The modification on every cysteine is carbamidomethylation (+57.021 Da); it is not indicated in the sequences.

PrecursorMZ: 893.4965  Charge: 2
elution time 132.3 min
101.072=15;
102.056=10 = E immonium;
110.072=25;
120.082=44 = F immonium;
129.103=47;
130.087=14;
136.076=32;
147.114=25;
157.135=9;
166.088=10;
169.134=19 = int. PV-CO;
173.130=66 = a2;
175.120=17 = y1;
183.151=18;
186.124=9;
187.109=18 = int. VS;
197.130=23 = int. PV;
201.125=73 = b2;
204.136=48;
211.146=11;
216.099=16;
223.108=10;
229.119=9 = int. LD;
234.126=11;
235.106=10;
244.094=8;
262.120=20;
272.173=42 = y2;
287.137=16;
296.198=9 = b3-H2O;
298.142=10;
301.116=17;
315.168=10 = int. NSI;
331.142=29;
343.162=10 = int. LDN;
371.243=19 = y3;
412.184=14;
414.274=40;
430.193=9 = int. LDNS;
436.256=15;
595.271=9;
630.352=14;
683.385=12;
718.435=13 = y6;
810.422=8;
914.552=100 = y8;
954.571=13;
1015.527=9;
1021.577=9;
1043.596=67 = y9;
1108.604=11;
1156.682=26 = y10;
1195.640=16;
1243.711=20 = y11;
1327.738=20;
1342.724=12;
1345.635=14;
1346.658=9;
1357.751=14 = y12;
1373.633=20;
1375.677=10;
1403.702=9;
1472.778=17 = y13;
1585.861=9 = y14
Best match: TVLDNSIEPVSFIVPR
Match probability: 0.99
Molecular formula: C81H132N20O25
Backbone bonds with an ion: 11 of 15
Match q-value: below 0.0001
Organism: Candida albicans
Observed mass: 1784.978 Da
Stretches of unproven order: T1-V2, P9-V10, S11-I13

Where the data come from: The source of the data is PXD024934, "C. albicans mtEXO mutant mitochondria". Sample: Candida albicans. Recorded for this sample: material: isolated mitochondria; extract: FASP trypsin digest. Proteins were subjected to digestion with trypsin. Data were collected with HCD fragmentation on LTQ Orbitrap Elite.